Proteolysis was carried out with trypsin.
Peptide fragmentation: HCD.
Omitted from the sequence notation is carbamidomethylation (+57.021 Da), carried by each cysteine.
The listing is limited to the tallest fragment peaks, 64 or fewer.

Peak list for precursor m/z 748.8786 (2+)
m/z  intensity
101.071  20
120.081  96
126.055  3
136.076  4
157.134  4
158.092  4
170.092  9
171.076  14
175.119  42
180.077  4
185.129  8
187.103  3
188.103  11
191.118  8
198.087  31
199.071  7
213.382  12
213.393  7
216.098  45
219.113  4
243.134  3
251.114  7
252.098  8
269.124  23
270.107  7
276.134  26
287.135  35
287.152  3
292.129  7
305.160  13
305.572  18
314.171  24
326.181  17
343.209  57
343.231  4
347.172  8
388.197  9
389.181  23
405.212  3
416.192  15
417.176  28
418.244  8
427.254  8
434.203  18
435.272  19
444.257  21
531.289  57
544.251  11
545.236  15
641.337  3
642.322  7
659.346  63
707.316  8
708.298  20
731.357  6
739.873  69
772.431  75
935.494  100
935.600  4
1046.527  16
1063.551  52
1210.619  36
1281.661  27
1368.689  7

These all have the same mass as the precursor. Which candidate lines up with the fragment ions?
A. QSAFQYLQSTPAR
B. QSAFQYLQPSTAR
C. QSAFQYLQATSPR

Select A (QSAFQYLQSTPAR). How many b and y ions does each candidate match? 15 for A, 13 for B and 13 for C.

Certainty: very strong, 99%
Ion assignments:
y(1)	175.119
y(3)	343.209
y(4)	444.257
y(5)	531.289
y(6)	659.346
y(7)	772.431
y(8)	935.494
y(9)	1063.551
y(10)	1210.619
y(11)	1281.661
y(11)²⁺	641.337
y(12)	1368.689
b(2)	216.098
b(3)	287.135
b(4)	434.203
y(1)-NH3	158.092
y(3)-NH3	326.181
y(6)-NH3	642.322
y(9)-NH3	1046.527
b(2)-H2O	198.087
b(2)-NH3	199.071
b(3)-H2O	269.124
b(3)-NH3	270.107
b(4)-H2O	416.192
b(4)-NH3	417.176
b(5)-H2O	544.251
b(5)-NH3	545.236
b(6)-H2O	707.316
b(6)-NH3	708.298
a(1)	101.071
a(2)	188.103
parent-H2O²⁺	739.873
int. AF-CO	191.118
int. AF	219.113
int. FQ	276.134
int. QY	292.129
int. AFQ	347.172
int. QYL	405.212
immonium F	120.081
immonium Y	136.076